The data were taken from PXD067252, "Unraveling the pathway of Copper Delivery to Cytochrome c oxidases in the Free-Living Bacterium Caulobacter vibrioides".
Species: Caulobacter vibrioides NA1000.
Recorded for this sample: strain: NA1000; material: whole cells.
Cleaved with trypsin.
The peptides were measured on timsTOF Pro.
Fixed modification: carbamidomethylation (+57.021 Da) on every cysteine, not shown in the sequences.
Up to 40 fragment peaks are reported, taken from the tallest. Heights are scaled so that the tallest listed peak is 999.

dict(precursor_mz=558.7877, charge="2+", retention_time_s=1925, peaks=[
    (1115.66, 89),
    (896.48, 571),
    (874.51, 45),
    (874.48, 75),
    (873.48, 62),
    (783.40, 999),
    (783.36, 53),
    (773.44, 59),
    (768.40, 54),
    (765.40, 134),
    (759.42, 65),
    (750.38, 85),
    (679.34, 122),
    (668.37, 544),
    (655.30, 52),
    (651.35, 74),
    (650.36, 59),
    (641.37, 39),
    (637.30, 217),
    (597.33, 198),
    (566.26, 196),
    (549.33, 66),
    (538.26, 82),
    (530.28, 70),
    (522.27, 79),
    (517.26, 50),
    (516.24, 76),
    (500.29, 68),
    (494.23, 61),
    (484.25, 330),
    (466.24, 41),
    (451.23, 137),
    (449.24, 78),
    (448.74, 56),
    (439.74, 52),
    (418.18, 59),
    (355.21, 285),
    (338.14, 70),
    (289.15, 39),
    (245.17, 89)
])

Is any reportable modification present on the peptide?
No, none.

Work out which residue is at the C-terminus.
Lysine, K.

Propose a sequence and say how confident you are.
GYLDALEHAK
ID confidence: 99%

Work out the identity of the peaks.
355.21 y3; 439.74 y8-H2O++; 448.74 y8++; 451.23 ALEH internal; 466.24 y4-H2O; 484.25 y4; 530.28 y9++; 597.33 y5; 650.36 y6-H2O; 651.35 y6-NH3; 668.37 y6; 783.40 y7; 896.48 y8

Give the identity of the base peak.
Peak m/z 783.40 -> y7: the last 7 residues (DALEHAK), charge 1+.